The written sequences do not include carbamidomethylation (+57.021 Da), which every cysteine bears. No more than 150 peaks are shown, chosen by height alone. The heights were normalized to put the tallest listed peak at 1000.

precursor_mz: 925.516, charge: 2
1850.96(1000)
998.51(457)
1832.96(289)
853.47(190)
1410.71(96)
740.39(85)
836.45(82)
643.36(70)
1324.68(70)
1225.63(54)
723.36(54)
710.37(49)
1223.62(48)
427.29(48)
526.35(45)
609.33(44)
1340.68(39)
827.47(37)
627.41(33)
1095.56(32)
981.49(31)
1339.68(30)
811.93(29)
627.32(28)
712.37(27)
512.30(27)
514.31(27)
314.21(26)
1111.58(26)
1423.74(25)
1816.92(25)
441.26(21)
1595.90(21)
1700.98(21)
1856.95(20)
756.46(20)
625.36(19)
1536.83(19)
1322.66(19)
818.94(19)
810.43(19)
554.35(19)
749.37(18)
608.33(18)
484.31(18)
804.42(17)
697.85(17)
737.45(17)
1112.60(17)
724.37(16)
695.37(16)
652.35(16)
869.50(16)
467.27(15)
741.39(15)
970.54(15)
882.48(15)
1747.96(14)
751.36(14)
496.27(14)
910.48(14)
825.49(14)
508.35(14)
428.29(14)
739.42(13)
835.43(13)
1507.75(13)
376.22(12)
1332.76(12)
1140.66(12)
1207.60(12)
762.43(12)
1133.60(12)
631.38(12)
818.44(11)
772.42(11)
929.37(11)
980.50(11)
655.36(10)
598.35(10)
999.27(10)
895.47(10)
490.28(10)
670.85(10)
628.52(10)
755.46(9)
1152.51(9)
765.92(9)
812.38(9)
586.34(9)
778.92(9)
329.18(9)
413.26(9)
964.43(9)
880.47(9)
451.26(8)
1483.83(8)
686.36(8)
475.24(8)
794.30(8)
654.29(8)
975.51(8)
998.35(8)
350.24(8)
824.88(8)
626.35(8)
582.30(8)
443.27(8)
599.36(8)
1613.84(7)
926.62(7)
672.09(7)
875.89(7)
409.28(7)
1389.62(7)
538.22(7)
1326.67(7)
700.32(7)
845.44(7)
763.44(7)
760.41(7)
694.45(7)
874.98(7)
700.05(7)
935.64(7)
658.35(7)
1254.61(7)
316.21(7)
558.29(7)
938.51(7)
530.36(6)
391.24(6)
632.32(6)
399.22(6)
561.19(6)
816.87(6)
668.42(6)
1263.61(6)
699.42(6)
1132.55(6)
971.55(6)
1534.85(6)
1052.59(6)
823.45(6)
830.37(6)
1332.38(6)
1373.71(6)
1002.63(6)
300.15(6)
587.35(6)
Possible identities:
  TIVLVTGANTGIGYETIK: 0.90
PTMs: none; Formula: C83H140N20O27; Calculated monoisotopic mass: 1849.0197 Da; Share of listed intensity explained: 14%; Bond coverage: 12 of 17; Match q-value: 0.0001; Protein: NAD(P)-binding protein (PDIGIT_LOCUS10267, A0A9W4XMM4); Protein's organism: Periconia digitata; Stretches of unproven order: G7-A8, G13-Y14, E15-K18
Marked peaks: 1324.68 y13+, 710.37 y6+, 1223.62 y12+, 427.29 b4+, 526.35 b5+, 627.41 b6+, 1095.56 y10+, 712.37 y14++, 314.21 b3+, 1423.74 y14+, 1536.83 y15+, 818.94 y16++ isotope, 737.45 b8-H2O+, 869.50 b9+, 970.54 b10+, 508.35 b5-H2O+, 428.29 b4+ isotope, 1140.66 b12+, 818.44 y16++, 490.28 y4+, 755.46 b8+, 880.47 y8+, 409.28 b4-H2O+, 760.41 y15-NH3++, 874.98 y17++, 971.55 b10+ isotope, 823.45 y7+

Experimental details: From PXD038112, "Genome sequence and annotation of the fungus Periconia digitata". This sample is of Periconia digitata origin. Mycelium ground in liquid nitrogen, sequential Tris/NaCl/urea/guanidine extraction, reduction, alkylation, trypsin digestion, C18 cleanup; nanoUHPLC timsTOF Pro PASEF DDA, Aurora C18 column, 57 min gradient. Conditions of this sample: strain: Y3 (CNCM I-4278); material: mycelium. Enzyme used for proteolysis: trypsin. These spectra were measured on timsTOF Pro.